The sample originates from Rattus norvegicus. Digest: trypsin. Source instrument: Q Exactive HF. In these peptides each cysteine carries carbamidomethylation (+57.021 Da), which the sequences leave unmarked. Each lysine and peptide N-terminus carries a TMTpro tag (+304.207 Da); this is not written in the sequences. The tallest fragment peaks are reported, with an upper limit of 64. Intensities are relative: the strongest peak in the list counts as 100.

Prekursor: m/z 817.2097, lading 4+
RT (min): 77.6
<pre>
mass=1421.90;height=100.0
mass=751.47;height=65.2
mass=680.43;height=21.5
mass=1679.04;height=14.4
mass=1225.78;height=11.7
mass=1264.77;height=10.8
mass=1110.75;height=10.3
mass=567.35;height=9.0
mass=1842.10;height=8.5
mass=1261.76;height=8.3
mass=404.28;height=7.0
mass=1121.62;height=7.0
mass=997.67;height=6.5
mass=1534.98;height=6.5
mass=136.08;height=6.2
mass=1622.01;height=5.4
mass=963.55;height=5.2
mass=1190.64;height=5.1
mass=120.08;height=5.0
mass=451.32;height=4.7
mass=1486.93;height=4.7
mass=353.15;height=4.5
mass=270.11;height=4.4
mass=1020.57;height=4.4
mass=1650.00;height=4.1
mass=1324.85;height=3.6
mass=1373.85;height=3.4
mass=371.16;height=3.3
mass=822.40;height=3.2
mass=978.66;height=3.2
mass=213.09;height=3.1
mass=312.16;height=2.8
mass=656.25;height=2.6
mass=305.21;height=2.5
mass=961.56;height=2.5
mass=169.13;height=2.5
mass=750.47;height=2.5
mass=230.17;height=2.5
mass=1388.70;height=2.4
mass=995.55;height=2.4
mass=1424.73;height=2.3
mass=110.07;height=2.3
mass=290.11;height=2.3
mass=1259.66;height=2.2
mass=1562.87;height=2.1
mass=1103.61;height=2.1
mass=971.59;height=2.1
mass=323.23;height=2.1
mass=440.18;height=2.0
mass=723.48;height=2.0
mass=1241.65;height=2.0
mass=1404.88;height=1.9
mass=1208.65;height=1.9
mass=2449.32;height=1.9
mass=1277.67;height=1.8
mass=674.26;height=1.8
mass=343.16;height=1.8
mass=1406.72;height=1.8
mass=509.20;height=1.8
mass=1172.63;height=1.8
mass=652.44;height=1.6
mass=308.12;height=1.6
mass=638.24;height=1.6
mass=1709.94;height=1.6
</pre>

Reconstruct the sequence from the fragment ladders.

Neutral precursor mass: 3264.810 Da, from m/z 817.2097 at charge 4+.

From the C-terminus, the y series, with water plus one proton (19.018) as its origin:
y1 451.32: +432.30 = K(+304.21)
y3 997.67: +546.35 = a gap that could be K(+304.21) + N
y4 1110.75: +113.08 = L/I
y5 1225.78: +115.03 = D
y6 1324.85: +99.07 = V
y7 1421.90: +97.05 = P
y8 1534.98: +113.08 = L/I
y9 1622.01: +87.03 = S
y10 1679.04: +57.03 = G
y11 1842.10: +163.06 = Y
Gap from the last y ion to MH+: 1423.72 = a gap of unknown composition

b ions read from the N-terminal end; the starting point is a proton (1.007):
b1 404.28: +403.27 = V with the terminal +304.21
b2 567.35: +163.07 = Y
b3 680.43: +113.08 = L/I
b4 751.47: +71.04 = A
b6 963.55: +212.08 = a gap that could be D + P
b7 1020.57: +57.02 = G
b8 1121.62: +101.05 = T
b9 1208.65: +87.03 = S
b11 1424.73: +216.08 = a gap that could be D + T, or E + S

Sequence with mass gaps: VYLA<212.08>GTS<216.08>YGSLPVDL<546.35>K. L is written for L/I.

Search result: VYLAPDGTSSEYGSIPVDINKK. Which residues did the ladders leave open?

- PD: calculated 212.080, observed 212.08
- SE: calculated 216.075, observed 216.08
- NK(+304.21): calculated 546.345, observed 546.35
Peptide mass: 3264.806 Da (calculated).

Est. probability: 0.99
What each peak is:
imm(Y)	136.08
internal PD	213.09
internal PDG	270.11
internal YGS-H2O	290.11
tag ion	305.21
internal YGS	308.12
internal PVD	312.16
internal DIN	343.16
internal PDGT	371.16
b1	404.28
y1	451.32
b2	567.35
a3	652.44
b3	680.43
a4	723.48
b4	751.47
b6	963.55
internal PVDINK	971.59
y3	997.67
b7	1020.57
b8-H2O	1103.61
y4	1110.75
b8	1121.62
b9-H2O	1190.64
b9	1208.65
y5	1225.78
b10-H2O	1277.67
y6	1324.85
y7-NH3	1404.88
b11-H2O	1406.72
y7	1421.90
b11	1424.73
y8	1534.98
y9	1622.01
y10	1679.04
y11	1842.10